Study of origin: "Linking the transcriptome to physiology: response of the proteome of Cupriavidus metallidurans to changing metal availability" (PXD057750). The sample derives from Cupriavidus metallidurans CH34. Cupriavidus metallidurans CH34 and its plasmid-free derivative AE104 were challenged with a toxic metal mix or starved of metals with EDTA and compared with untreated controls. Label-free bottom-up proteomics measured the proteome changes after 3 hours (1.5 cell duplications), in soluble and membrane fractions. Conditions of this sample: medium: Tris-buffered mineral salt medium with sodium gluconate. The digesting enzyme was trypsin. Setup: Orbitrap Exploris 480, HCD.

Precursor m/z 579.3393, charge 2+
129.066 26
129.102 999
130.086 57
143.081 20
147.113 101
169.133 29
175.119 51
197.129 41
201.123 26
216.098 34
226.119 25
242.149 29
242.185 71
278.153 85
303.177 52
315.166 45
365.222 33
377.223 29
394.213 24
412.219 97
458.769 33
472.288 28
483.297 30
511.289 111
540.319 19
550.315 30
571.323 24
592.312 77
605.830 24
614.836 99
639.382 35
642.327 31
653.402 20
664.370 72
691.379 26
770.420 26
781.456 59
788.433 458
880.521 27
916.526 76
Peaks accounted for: y1 +K (147.113), y2 +M (278.153), y3 +V (377.223), y5 +SQ (592.312), y6 +V (691.379), y7 +P (788.433), y8 +K (916.526), y8++ (458.769), b2 +GA (129.066), b3 +I (242.149), b7 (653.402), b8 +Q (781.456), b9 +V (880.521), y1-H2O (129.102), y1-NH3 (130.086), y7-H2O (770.420), internal VSQ (315.166), internal PVSQ (412.219), internal PVSQV (511.289), internal PVSQVM (642.327)
Possible identities: {"GAIKPVSQVMK": "very strong"}
Mods: none
Elemental formula: C51H92N14O14S
Monoisotopic mass: 1156.6638 Da
Precursor error: +0.2 ppm
Bonds covered: 9 of 10
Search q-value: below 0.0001
Organism: Cupriavidus metallidurans
Precursor neutral mass: 1156.664 Da
Order not shown by the fragments: G1-A2